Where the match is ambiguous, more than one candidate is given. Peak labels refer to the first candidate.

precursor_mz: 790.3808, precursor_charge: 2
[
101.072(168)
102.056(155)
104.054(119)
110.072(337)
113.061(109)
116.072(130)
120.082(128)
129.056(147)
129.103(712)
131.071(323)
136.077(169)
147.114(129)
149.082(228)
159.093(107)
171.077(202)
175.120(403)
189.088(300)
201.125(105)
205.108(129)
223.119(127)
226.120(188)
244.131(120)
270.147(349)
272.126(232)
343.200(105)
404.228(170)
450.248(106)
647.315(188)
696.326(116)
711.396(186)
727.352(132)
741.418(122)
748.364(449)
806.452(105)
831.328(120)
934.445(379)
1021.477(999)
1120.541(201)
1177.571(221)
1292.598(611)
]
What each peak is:
y1 +R 175.120
y3 +TQ 404.228
y5 +NE 647.315
y6 +T 748.364
y7 +W 934.445
y8 +S 1021.477
y9 +V 1120.541
y10 +G 1177.571
y11 +N[Deamidated] 1292.598
b2 +ST 189.088
b2-H2O 171.077
b3-H2O 270.147
internal-TV 201.125
internal-GVS-H2O 226.120
internal-GVS 244.131
internal-VN[Deamidated]G 272.126
imm. Q 101.072
imm. E 102.056
imm. W 159.093
Leading candidate: STVN[Deamidated]GVSWTNETQR
Certainty: 0.99
Mods: deamidation on N4
Formula: C65H102N20O26
Share of listed intensity explained: 59%
Cleavages seen: 10 of 13
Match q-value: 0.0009
From protein: Nuclear receptor coactivator 3 (NCOA3, Q9Y6Q9)
Position in protein: 176-189

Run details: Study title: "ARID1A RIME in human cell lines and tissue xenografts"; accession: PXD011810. The sample was sourced from Homo sapiens. Sample details: treatment: BRG1 immunoprecipitation; extract: chromatin-bound proteins (RIME); method: Q Exactive HF, data-dependent MS2, label-free. Digested with trypsin. The experiment used HCD for fragmentation.